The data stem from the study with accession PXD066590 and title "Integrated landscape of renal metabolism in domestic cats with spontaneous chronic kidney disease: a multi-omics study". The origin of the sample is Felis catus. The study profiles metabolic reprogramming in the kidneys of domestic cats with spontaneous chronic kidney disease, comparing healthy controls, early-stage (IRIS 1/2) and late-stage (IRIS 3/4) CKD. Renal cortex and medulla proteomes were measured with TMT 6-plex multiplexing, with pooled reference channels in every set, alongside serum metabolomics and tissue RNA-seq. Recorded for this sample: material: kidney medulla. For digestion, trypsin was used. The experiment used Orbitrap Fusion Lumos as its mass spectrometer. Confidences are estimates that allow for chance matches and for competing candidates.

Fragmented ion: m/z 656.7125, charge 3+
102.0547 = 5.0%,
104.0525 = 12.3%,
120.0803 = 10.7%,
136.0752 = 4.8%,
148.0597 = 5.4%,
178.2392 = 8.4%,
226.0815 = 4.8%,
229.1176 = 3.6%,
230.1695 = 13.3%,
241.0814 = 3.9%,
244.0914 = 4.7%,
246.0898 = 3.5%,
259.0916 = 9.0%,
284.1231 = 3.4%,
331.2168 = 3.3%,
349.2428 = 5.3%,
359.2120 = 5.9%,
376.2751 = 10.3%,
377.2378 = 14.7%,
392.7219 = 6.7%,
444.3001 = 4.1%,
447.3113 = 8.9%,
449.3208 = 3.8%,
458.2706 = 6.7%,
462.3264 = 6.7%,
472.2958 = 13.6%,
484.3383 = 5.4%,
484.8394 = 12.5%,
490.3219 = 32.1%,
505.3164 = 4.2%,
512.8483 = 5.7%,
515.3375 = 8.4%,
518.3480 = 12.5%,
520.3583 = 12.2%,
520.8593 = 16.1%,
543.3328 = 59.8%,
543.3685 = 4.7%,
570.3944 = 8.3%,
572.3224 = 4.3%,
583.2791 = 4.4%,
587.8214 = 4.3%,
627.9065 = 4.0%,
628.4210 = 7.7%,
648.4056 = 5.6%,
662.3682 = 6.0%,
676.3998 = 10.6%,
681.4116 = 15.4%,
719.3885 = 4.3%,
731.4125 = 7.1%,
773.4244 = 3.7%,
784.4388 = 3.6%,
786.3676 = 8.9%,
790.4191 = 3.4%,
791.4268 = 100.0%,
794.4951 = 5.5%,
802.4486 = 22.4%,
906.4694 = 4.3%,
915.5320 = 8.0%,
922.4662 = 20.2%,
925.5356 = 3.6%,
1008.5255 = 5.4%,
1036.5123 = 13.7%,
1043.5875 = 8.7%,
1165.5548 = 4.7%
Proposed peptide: [TMT6plex]-TLAESALQMLYAAK[TMT6plex] (0.99)
Elemental formula: C83[13C]8H152N18[15N]2O25S; Theoretical neutral mass: 1967.1167 Da; Intensity explained: 24%; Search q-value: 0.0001; Stretches of unproven order: E4-S5
Peak labels:
- 802.4486: b6+
- 681.4116: y4+
- 230.1695: cleaved tag
- 518.3480: y3+
- 104.0525: imm M
- 376.2751: y1+
- 447.3113: y2+
- 1043.5875: b8+
- 515.3375: b3+
- 915.5320: b7+
- 731.4125: b5+
- 794.4951: y5+
- 102.0547: imm E
- 136.0752: imm Y
- 444.3001: b2+
- 784.4388: b6-H2O+
- 925.5356: y6+
- 331.2168: b1+
Probable co-eluting peptide: [TMT6plex]-FIWDMNEE (2+, m/z 656.81): y1+ 148.0597, b2+ 490.3219, b3+ 676.3998, b4+ 791.4268, b5+ 922.4662, b6+ 1036.5123, b7+ 1165.5548